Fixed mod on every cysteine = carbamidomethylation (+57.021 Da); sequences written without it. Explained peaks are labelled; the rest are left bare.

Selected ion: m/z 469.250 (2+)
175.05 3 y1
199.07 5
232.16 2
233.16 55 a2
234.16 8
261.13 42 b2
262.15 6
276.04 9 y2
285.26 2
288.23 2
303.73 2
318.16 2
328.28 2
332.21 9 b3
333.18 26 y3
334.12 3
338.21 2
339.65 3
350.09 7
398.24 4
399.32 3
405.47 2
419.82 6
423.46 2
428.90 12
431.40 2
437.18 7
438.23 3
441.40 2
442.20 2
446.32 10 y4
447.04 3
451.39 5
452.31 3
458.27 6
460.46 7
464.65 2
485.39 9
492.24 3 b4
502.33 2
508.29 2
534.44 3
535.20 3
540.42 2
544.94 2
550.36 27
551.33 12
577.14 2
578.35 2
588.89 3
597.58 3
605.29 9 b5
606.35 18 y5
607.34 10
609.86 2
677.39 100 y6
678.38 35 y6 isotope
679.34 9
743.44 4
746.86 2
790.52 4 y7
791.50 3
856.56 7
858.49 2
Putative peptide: FLACLGTR (0.99)
PTMs: only the fixed ones | Formula: C41H68N12O11S | Theoretical neutral mass: 936.4851 Da | Matched intensity: 59% | Observed mass: 936.485 Da | Specificity: one end was not made by the enzyme | Stretches of unproven order: none

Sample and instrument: Species of origin: Cutibacterium granulosum DSM 20700. The protease here was trypsin. Measured on Orbitrap Fusion Lumos (CID). Fragment m/z values are accurate only to about 0.5.